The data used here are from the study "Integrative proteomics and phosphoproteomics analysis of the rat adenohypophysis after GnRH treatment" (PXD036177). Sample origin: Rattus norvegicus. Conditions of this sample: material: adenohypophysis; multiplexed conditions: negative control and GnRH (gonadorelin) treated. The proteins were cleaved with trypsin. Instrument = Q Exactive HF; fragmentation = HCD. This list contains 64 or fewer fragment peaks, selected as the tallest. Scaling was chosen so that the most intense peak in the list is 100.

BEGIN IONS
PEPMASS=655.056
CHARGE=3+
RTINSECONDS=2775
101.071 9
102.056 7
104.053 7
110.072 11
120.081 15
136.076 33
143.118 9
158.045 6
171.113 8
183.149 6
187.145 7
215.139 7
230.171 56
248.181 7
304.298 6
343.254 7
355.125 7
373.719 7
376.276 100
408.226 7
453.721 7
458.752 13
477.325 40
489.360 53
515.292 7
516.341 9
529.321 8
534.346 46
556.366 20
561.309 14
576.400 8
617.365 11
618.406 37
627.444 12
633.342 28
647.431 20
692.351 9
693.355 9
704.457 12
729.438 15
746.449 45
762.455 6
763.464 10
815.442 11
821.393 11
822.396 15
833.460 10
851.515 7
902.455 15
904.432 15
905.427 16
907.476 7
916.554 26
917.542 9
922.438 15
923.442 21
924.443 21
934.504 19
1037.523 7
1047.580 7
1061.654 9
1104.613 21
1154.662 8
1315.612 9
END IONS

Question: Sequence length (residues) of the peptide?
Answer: 15 amino acid residues.

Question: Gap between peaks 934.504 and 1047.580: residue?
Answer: The gap comes to 113.076. The residue that fits is leucine or isoleucine (L/I), residue mass 113.084.

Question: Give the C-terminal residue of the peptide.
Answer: Lysine (K)

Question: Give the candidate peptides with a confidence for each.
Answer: (tmt)-TSTGGISTLGLQELK(tmt)
Certainty: near certain, 99%
Other possibilities: -

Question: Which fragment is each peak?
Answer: {"imm Q": 101.071, "imm E": 102.056, "tag ion": 230.171, "y1": 376.276, "y2": 489.360, "y3": 618.406, "b5": 633.342, "y4-NH3": 729.438, "y4": 746.449, "b7-H2O": 815.442, "b7": 833.460, "y6": 916.554, "b8": 934.504, "b9": 1047.580, "b10": 1104.613}
Looks chimeric with: (tmt)-TTEMETIYDLGTK(tmt)/3 at m/z 654.02, with y2 477.325, y3 534.346, b3 561.309, y4 647.431, b4 692.351, y5 762.455, b5 821.393, b6 922.438